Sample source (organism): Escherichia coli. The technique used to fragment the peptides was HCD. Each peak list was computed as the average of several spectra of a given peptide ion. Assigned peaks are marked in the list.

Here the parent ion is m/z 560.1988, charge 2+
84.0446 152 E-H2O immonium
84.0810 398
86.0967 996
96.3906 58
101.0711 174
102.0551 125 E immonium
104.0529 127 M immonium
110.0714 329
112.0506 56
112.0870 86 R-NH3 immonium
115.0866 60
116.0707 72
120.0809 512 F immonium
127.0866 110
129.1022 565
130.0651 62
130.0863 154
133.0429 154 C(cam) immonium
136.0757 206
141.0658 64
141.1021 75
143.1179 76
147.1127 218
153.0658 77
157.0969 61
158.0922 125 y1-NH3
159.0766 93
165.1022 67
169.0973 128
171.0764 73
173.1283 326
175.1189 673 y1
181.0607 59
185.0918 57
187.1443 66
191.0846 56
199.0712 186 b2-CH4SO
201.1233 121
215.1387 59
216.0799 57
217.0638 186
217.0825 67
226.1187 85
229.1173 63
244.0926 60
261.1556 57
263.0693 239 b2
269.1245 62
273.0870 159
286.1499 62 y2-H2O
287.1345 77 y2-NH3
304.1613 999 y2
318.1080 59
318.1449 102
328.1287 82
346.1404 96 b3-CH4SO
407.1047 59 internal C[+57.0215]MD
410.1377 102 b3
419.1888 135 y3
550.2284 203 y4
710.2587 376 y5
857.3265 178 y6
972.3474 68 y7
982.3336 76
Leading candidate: M[+15.9949]DFC[+57.0215]MDER, probability 0.99
PTMs: oxidation on M1 and carbamidomethylation on C4 | Calculated mass: 1118.3831 Da | Matched intensity: 44% | Source protein: Bifunctional glutathionylspermidine synthetase/amidase (gss, P0AES0)